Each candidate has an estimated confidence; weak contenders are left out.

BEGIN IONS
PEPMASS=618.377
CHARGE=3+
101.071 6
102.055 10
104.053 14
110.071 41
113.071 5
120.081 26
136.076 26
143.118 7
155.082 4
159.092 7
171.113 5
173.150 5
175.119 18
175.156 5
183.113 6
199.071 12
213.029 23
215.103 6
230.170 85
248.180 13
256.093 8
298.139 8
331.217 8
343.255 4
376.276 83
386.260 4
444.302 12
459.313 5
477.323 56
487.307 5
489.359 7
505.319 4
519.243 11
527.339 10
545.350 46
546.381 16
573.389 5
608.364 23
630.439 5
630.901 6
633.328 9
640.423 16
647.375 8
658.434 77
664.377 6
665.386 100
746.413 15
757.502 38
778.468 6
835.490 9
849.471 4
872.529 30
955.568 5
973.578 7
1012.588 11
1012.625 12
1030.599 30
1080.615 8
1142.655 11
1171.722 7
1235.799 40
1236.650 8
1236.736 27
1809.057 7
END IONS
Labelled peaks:
- y1 +R, 175.119
- b1 +[TMT6plex]-T, 331.217
- b2 +L, 444.302
- b3 +T, 545.350
- b4 +L, 658.434
- b3-H2O, 527.339
- b4-H2O, 640.423
- a4, 630.439
- E immonium, 102.055
- tag ion, 230.170
Putative peptide: [TMT6plex]-TLTLLPLLANNRER
Probability: 90%
Other candidates: none
Elemental formula: C79[13C]4H146N23[15N]O23
Theoretical neutral mass: 1852.1097 Da
Share of listed intensity explained: 25%
Backbone bonds with an ion: 5 of 13
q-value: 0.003
Protein: S-arrestin (SAG, P10523)
Species: Homo sapiens
Observed mass: 1852.109 Da

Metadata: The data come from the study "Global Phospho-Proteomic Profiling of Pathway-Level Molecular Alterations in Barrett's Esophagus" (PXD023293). The material is from Homo sapiens. Experimental condition: material: esophageal biopsy; multiplexed: Barrett's esophagus, paired adjacent normal and non-Barrett's control biopsies. Protein digestion was performed with trypsin. Source instrument: Q Exactive HF-X. Peaks come from MaxQuant's processed lists, in which most multiply charged fragments are given as 1+.